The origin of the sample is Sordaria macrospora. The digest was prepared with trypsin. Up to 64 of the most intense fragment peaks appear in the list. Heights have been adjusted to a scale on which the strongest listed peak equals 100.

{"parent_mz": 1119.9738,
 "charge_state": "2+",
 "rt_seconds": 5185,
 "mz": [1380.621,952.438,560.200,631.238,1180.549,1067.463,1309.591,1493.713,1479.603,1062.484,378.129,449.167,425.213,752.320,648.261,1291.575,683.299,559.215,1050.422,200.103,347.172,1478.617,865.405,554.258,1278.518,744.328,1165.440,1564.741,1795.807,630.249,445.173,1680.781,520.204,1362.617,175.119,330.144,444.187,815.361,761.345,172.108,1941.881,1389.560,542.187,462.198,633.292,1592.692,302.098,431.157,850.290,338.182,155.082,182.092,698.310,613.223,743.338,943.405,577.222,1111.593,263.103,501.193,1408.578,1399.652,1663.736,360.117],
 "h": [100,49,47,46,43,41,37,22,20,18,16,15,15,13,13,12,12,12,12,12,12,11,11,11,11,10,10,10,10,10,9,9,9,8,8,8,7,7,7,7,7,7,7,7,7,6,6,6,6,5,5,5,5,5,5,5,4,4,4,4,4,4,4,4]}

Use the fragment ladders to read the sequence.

The precursor ion at m/z 1119.9738 carries charge 2+, so its neutral mass is 2237.933 Da.

The y-ion series, read from the C-terminus, with a start of 19.018 (water plus a proton):
y1 175.119: +156.101 = R
y2 338.182: +163.063 = Y
y3 425.213: +87.031 = S
y4 554.258: +129.045 = E
y5 683.299: +129.041 = E
y6 850.290: +166.991 = S(+79.97)
y8 1050.422: +200.132 = a mass that would fit L/I + S, or T + V
y9 1165.440: +115.018 = D
y10 1278.518: +113.078 = L/I
y12 1478.617: +200.099 = a mass that would fit A + E, or L/I + S, or T + V
From the final y ion to the full peptide (MH+): 760.32 = an unread stretch

Here is the b series, read from the N-terminus and starting from a proton (1.007):
b2 200.103: +199.096 = a mass that would fit A + Q
b3 347.172: +147.069 = F
b4 462.198: +115.026 = D
b5 577.222: +115.024 = D
b6 648.261: +71.039 = A
b7 761.345: +113.084 = L/I

Together the steps give {199.096}FDDAL{200.099}LD{200.132}S(+79.97)EESYR, with each open stretch written as its mass. Leu and Ile weigh the same, so both are written L.

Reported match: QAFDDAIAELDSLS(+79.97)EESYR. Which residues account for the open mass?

Gap 199.096 -> QA (199.096)
Gap 200.099 -> AE (200.080)
Gap 200.132 -> SL (200.116)
Whole peptide: calculated 2237.937 Da, measured 2237.933.

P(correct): 99%
Assignments: {"172.108": "a2", "175.119": "y1", "182.092": "b2-18", "200.103": "b2", "263.103": "internal-FD", "302.098": "internal-DDA", "330.144": "b3-17", "338.182": "y2", "347.172": "b3", "378.129": "internal-FDD", "425.213": "y3", "444.187": "b4-18", "445.173": "b4-17", "449.167": "internal-AFDD", "462.198": "b4", "554.258": "y4", "559.215": "b5-18", "560.200": "b5-17", "577.222": "b5", "630.249": "b6-18", "631.238": "b6-17", "648.261": "b6", "683.299": "y5", "743.338": "b7-18", "744.328": "b7-17", "752.320": "y6-98", "761.345": "b7", "815.361": "b8-17", "850.290": "y6", "865.405": "y7-98", "943.405": "b9-18", "952.438": "y8-98", "1050.422": "y8", "1067.463": "y9-98", "1165.440": "y9", "1180.549": "y10-98", "1278.518": "y10", "1309.591": "y11-98", "1380.621": "y12-98", "1389.560": "y11-18", "1478.617": "y12", "1493.713": "y13-98", "1564.741": "y14-98", "1941.881": "y17-98"}